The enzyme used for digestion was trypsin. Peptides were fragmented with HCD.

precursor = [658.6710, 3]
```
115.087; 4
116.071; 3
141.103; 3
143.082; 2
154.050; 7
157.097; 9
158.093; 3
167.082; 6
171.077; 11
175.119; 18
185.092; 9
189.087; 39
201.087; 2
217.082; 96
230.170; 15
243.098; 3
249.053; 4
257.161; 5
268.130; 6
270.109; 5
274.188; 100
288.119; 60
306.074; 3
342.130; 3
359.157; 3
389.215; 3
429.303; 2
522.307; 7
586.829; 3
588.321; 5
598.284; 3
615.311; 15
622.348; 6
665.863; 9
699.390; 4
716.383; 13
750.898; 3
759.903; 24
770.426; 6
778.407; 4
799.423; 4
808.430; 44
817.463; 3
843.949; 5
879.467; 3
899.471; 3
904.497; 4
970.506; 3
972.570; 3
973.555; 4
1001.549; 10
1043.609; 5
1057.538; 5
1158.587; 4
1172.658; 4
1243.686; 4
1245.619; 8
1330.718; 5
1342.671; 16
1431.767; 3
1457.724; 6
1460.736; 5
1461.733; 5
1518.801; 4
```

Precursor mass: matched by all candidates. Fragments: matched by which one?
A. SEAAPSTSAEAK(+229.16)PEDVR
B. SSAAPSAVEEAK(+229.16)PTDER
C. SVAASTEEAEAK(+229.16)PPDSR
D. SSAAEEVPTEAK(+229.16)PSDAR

A, which is SEAAPSTSAEAK(+229.16)PEDVR.

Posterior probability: 99%
Explained peaks: internal AA-CO at 115.087; internal AA at 143.082; internal PS-CO at 157.097; y1-NH3 at 158.093; internal PS-H2O at 167.082; y1 at 175.119; internal PS at 185.092; a2 at 189.087; internal EA at 201.087; b2 at 217.082; intact tag at 230.170; y2-NH3 at 257.161; b3-H2O at 270.109; y2 at 274.188; b3 at 288.119; internal PED at 342.130; b4 at 359.157; y3 at 389.215; internal AK(+229.16) at 429.303; y7 2+ at 522.307; y8 2+ at 586.829; y5-NH3 at 598.284; y5 at 615.311; y9 2+ at 622.348; y10 2+ at 665.863; internal K(+229.16)PED at 699.390; y11 2+ at 716.383; y12-H2O 2+ at 750.898; y12 2+ at 759.903; y13-H2O 2+ at 799.423; y13 2+ at 808.430; y14 2+ at 843.949; y15 2+ at 879.467; y6 at 972.570; y7 at 1043.609; y8 at 1172.658; y9 at 1243.686; y10 at 1330.718; b12-NH3 at 1342.671; y11 at 1431.767; y12 at 1518.801